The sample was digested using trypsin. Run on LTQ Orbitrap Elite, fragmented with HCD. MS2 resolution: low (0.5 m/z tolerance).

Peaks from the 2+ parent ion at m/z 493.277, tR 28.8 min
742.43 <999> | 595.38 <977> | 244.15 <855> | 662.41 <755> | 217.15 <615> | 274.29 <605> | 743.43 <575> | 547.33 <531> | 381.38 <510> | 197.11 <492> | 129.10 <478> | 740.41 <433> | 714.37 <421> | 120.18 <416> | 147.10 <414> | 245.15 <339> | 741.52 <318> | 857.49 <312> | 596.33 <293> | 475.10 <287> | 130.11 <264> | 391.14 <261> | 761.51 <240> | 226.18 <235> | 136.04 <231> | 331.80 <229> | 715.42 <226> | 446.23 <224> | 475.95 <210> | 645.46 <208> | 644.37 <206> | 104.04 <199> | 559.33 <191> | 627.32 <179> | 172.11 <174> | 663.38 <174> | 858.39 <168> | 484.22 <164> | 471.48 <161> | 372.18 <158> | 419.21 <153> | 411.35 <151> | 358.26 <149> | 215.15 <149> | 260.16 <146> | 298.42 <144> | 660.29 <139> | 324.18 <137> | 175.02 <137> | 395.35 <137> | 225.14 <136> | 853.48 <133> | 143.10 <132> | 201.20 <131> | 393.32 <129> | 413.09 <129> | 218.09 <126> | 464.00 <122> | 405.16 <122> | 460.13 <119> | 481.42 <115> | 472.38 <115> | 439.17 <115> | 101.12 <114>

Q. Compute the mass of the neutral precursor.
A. From (m/z − 1.00728) × 2 we get 984.539 Da.

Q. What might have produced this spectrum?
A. (pyro)-QLVDRFPK
Probability: 99%

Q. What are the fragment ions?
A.
mz,ion
120.18,Imm-F
129.10,y1-18
147.10,y1
197.11,a2
225.14,b2
226.18,y2-18
244.15,y2
274.29,y4^2
324.18,b3
331.80,y5^2
381.38,y6^2
391.14,y3
439.17,b4
484.22,precursor-18^2
547.33,y4
595.38,b5
596.33,b5 13C
644.37,y5-18
662.41,y5
663.38,y5 13C
742.43,b6
743.43,b6 13C
761.51,y6

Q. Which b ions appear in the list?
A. b2, b3, b4, b5 and b6.

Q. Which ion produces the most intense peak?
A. What appears at m/z 742.43 is b6, namely the first 6 residues (QLVDRF), charge 1+.

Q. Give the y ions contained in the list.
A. y1, y2, y3, y4, y5 and y6.